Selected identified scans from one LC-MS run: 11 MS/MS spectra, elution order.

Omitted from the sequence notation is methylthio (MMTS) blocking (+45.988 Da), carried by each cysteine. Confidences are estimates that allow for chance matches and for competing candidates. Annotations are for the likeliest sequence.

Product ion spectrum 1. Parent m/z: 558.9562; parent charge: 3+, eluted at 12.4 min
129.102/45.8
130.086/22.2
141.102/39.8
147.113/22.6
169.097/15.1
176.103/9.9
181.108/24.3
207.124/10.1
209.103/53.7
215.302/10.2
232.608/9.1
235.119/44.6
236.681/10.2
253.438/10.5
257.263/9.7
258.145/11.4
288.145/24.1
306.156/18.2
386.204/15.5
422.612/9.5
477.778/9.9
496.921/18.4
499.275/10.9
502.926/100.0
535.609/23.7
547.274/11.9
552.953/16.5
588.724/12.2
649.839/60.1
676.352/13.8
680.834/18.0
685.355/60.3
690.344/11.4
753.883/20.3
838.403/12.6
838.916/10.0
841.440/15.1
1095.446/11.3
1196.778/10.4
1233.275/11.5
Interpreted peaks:
129.102 y1-H2O
130.086 y1-NH3
141.102 a2
147.113 y1
169.097 b2
181.108 int. HA-CO
207.124 int. PH-CO
209.103 int. HA
235.119 int. PH
258.145 y2-H2O
288.145 b3-H2O
306.156 b3
386.204 y3-H2O
499.275 y8(2+)
502.926 y13(3+)
552.953 precursor-H2O(3+)
649.839 y11(2+)
676.352 y12-H2O(2+)
685.355 y12(2+)
753.883 y13(2+)
841.440 y7
Rank 1: APHATAERPPDKQEK
P(correct): 90%

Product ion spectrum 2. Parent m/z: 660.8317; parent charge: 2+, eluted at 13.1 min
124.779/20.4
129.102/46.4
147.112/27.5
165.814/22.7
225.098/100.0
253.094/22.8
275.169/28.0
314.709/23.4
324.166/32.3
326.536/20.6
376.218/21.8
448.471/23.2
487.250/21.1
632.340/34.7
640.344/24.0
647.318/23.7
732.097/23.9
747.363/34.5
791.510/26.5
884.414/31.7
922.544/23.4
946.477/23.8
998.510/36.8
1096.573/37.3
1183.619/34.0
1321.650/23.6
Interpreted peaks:
129.102 y1-H2O
147.112 y1
225.098 b2
253.094 int. HD
275.169 y3
324.166 b3
376.218 y4
487.250 y5-NH3
632.340 y6
747.363 y7
884.414 y8
1096.573 y10
Rank 1: HSVLHDQQTGAK
P(correct): 99%

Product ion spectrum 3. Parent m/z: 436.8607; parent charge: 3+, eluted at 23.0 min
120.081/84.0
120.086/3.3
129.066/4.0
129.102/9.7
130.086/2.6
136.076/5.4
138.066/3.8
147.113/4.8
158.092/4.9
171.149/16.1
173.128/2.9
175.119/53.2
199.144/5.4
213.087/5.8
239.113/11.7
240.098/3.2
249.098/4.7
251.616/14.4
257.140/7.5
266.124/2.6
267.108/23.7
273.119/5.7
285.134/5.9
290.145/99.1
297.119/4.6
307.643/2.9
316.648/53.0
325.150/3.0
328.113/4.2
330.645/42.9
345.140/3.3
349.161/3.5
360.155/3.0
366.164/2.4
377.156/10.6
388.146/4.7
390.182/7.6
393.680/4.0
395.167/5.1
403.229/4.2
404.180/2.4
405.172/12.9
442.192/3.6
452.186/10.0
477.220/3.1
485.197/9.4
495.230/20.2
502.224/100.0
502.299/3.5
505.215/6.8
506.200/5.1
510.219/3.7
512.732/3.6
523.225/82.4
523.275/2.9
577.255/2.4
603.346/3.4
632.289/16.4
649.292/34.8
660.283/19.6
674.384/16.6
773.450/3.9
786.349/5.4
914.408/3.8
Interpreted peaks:
120.081 immonium F
129.066 int. GA
158.092 y1-NH3
175.119 y1
213.087 int. PD
239.113 a2
249.098 b2-H2O
251.616 y4(2+)
257.140 int. HF-CO
266.124 int. GAH
267.108 b2
273.119 y2-NH3
285.134 int. HF
290.145 y2
325.150 y5(2+)
328.113 int. PDD
330.645 b6(2+)
360.155 int. FPD
377.156 b3-H2O
388.146 y3-NH3
393.680 y6(2+)
395.167 b3
404.180 b7(2+)
405.172 y3
452.186 b4
485.197 y4-NH3
495.230 a5
502.224 y4
505.215 b5-H2O
506.200 b5-NH3
510.219 b9(2+)
512.732 y9-H2O(2+)
523.225 b5
577.255 y10-H2O(2+)
632.289 a6
649.292 y5
660.283 b6
786.349 y6
914.408 y8
Rank 1: HEQGAHFPDDR
P(correct): 99%
Probably co-isolated: VVATVGAQK, charge 2, m/z 436.76; its peaks: y1 147.113, b2 199.144, y4 403.229, y5 502.299, y6 603.346, y7 674.384, y8 773.450

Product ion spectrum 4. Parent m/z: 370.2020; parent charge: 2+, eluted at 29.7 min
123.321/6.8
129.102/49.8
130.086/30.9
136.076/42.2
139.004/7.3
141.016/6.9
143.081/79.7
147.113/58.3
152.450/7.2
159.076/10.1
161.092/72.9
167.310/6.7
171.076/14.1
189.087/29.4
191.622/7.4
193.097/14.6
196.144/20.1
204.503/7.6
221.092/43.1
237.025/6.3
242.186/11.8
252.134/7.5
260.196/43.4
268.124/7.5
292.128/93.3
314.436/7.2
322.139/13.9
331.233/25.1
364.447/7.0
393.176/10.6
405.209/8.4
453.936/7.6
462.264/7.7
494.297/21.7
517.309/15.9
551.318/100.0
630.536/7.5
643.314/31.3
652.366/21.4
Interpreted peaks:
129.102 y1-H2O
130.086 y1-NH3
136.076 immonium Y
147.113 y1
159.076 int. TG
161.092 a2
171.076 b2-H2O
189.087 b2
193.097 int. GY-CO
221.092 int. GY
242.186 y2-H2O
260.196 y2
292.128 int. GYA
322.139 int. TGY
331.233 y3
393.176 int. TGYA
405.209 int. GYAL
494.297 y4
551.318 y5
652.366 y6
Rank 1: STGYALK
P(correct): 99%

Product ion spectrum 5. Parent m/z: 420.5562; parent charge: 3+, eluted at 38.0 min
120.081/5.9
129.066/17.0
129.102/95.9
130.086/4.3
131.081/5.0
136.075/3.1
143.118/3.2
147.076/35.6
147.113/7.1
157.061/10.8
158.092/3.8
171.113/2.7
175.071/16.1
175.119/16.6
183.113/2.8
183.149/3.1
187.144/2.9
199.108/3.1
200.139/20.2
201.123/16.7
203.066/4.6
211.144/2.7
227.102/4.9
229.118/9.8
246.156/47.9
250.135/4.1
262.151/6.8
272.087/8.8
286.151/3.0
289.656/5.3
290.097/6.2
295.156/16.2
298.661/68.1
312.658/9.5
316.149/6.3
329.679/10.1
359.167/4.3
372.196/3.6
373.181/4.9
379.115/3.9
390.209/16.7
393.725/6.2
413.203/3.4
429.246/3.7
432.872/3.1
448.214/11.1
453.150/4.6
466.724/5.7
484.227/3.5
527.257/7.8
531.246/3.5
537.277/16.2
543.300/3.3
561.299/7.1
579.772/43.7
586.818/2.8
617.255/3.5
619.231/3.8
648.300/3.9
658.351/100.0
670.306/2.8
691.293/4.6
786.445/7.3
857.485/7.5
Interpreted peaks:
147.076 a2
157.061 b2-H2O
158.092 y1-NH3
175.071 b2
175.119 y1
246.156 y2
272.087 b3-H2O
290.097 b3
316.149 int. SDL
329.679 y6(2+)
393.725 y7(2+)
413.203 int. PLSD
429.246 y8(2+)
448.214 y4
543.300 y10(2+)
561.299 y5
586.818 y11(2+)
658.351 y6
786.445 y7
857.485 y8
Rank 1: SSDLAKPLSDAR
P(correct): 99%

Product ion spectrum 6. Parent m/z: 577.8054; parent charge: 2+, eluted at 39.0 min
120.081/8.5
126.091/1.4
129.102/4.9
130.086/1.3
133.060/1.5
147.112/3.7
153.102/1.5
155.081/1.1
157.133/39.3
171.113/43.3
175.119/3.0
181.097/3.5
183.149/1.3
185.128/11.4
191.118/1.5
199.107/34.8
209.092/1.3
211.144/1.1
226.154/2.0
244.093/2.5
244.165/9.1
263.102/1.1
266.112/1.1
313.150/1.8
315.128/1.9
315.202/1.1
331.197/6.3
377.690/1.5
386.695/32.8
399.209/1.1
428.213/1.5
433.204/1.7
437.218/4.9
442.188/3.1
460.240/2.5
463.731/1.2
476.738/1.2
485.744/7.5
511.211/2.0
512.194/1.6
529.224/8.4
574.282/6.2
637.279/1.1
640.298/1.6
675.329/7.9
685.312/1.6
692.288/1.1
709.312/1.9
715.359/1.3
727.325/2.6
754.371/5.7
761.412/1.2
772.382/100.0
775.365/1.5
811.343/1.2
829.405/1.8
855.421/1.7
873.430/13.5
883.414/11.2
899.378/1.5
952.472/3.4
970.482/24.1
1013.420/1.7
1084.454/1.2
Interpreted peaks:
129.102 y1-H2O
130.086 y1-NH3
147.112 y1
157.133 a2
171.113 int. PT-CO
181.097 int. PT-H2O
183.149 int. LP-CO
185.128 b2
199.107 int. PT
211.144 int. LP
226.154 y2-H2O
244.093 int. NE
244.165 y2
313.150 int. PTN
331.197 y3
377.690 y7-H2O(2+)
386.695 y7(2+)
428.213 y8-H2O(2+)
437.218 y8(2+)
460.240 y4
476.738 y9-H2O(2+)
485.744 y9(2+)
529.224 int. PTNES
574.282 y5
675.329 y6
754.371 y7-H2O
772.382 y7
855.421 y8-H2O
873.430 y8
952.472 y9-H2O
970.482 y9
Rank 1: ALPTPTNESPK
P(correct): 99%

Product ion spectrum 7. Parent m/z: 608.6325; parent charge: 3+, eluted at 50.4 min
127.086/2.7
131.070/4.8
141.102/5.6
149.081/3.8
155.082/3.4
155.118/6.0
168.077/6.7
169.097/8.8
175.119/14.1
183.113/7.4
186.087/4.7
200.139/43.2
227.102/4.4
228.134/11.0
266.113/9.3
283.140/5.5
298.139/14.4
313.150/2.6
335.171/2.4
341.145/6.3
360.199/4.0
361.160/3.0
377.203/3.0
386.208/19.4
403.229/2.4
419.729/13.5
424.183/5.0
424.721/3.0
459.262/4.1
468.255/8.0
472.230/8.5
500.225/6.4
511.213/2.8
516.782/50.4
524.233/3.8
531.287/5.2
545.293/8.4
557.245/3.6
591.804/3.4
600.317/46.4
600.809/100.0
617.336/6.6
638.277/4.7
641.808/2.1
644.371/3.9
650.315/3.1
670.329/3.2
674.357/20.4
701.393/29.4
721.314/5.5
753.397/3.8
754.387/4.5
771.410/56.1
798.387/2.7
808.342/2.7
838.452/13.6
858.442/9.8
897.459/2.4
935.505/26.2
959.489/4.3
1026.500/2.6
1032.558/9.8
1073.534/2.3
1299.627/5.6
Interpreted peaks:
175.119 y1
200.139 a2
228.134 b2
298.139 int. PAE
313.150 int. PGGT
341.145 int. PEN
360.199 y3
377.203 y8-H2O(2+)
386.208 y8(2+)
459.262 y4
524.233 int. PAEPE
617.336 y6
638.277 int. PAEPEN
641.808 y13-NH3(2+)
650.315 y13(2+)
674.357 y7
753.397 y8-H2O
754.387 y8-NH3
771.410 y8
858.442 y9
959.489 y10
1073.534 y11
1299.627 y13
Rank 1: NLPAEPENTSPGGTVANR
P(correct): 99%

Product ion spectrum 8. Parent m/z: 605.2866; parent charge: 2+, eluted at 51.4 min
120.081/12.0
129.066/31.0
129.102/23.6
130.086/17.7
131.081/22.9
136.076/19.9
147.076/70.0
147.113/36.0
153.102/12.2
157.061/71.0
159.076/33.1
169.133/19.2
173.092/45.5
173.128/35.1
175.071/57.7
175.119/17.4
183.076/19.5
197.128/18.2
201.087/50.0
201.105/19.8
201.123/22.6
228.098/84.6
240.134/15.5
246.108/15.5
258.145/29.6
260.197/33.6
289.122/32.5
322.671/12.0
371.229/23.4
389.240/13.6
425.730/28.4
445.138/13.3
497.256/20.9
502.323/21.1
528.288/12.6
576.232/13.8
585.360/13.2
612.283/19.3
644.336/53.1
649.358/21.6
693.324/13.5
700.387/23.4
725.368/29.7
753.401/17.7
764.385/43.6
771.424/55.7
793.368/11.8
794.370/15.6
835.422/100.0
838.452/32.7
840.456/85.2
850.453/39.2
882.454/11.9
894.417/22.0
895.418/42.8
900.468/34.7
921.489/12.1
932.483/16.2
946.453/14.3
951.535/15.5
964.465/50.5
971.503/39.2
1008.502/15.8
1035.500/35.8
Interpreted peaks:
129.102 y1-H2O
130.086 y1-NH3
147.076 a2
147.113 y1
157.061 b2-H2O
175.071 b2
228.098 b3-H2O
246.108 b3
260.197 y2
371.229 y3-H2O
389.240 y3
502.323 y4
585.360 y5-CH4SO
649.358 y5
700.387 y6-CH4SO
764.385 y6
771.424 y7-CH4SO
835.422 y7
900.468 y8-CH4SO
946.453 y8-H2O
964.465 y8
971.503 y9-CH4SO
1035.500 y9
Rank 1: SSAEADM(ox)LELK
P(correct): 99%

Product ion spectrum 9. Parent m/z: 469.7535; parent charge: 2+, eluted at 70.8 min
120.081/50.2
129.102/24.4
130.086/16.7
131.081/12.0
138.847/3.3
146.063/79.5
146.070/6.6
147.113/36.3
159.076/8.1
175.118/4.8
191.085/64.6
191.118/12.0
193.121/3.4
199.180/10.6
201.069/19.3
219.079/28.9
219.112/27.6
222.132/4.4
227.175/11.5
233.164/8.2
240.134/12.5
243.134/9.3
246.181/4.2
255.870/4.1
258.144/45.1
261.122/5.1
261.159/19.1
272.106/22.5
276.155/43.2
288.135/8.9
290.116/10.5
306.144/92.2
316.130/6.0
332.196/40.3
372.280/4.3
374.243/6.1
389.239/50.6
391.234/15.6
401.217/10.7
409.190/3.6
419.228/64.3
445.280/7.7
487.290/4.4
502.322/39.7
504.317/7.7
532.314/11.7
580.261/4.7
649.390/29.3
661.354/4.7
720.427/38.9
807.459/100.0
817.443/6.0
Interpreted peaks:
120.081 immonium F
129.102 y1-H2O
130.086 y1-NH3
131.081 int. SA-CO
147.113 y1
159.076 int. SA
191.085 a2
191.118 int. AF-CO
199.180 int. LI-CO
201.069 b2-H2O
219.079 b2
219.112 int. AF
227.175 int. LI
233.164 int. FL-CO
243.134 int. IE
258.144 y2-H2O
261.159 int. FL
272.106 b3-H2O
276.155 y2
288.135 int. SAF-H2O
290.116 b3
306.144 int. SAF
332.196 int. AFL
374.243 int. FLI
389.239 y3
419.228 int. SAFL
445.280 int. AFLI
502.322 y4
649.390 y5
720.427 y6
807.459 y7
Rank 1: MSAFLIEK
P(correct): 99%

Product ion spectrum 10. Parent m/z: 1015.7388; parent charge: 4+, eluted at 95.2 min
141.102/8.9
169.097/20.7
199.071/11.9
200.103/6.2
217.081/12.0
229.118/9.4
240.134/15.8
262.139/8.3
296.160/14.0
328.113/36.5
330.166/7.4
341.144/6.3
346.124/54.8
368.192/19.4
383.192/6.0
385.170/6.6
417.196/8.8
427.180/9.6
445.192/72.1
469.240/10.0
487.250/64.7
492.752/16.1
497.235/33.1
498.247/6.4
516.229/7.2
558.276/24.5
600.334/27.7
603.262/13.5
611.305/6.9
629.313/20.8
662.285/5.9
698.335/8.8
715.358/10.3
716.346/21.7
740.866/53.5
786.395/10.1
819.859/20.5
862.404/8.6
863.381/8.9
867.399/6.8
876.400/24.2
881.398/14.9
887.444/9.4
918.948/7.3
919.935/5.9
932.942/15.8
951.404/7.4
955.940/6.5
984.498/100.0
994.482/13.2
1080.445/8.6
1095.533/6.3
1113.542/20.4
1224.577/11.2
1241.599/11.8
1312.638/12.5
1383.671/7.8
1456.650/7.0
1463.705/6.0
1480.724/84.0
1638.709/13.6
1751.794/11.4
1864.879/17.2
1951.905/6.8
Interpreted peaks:
141.102 int. PA-CO
169.097 int. PA
199.071 b2-H2O
200.103 int. AQ
217.081 b2
229.118 int. EV
240.134 int. PAA
262.139 y2
296.160 int. PPT
328.113 b3-H2O
330.166 int. TEV
341.144 int. PQD
346.124 b3
368.192 int. PAAQ
383.192 int. SPPT
385.170 int. PTAD
417.196 a4
427.180 b4-H2O
445.192 b4
469.240 y4-H2O
487.250 y4
492.752 y9(2+)
497.235 int. PAAQE
558.276 b5
600.334 y5
611.305 b6-H2O
629.313 b6
698.335 b7-H2O
715.358 y6
716.346 b7
740.866 y14(2+)
786.395 y7
887.444 y8
984.498 y9
1095.533 y10-H2O
1113.542 y10
1224.577 y11-NH3
1241.599 y11
1312.638 y12
1383.671 y13
1463.705 y14-NH3
1480.724 y14
Rank 1: DTEVIASPPTPAEQDDEKDTVDIIPAAQEPTADLPQDK
P(correct): 90%

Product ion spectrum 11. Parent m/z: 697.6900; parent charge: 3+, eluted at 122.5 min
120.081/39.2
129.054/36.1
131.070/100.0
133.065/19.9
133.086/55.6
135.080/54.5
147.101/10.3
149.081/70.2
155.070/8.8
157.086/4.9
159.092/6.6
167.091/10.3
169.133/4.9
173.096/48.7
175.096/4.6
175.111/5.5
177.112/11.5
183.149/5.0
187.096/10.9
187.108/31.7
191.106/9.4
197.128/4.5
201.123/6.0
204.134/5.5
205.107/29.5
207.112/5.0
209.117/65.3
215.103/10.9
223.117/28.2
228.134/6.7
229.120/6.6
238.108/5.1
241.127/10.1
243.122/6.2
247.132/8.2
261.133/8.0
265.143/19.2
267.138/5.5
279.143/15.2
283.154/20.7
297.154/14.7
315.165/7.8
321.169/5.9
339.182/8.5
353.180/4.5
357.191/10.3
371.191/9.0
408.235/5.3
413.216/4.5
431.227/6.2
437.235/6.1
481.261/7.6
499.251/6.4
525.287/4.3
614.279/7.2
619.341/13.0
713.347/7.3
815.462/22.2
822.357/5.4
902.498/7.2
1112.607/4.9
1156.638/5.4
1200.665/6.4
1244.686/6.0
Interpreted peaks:
120.081 immonium F
187.108 a2
204.134 y2
215.103 b2
408.235 y8(2+)
525.287 y10(2+)
614.279 b7
619.341 y6
713.347 b8
815.462 y8
902.498 y9
Rank 1: DVGDVGAVLSEFSPVSSQIGK
P(correct): 90%

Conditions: Organism of origin: Marchantia polymorpha. Proteolytic enzyme: trypsin. Note that the data were acquired on Orbitrap Exploris 480 with HCD fragmentation.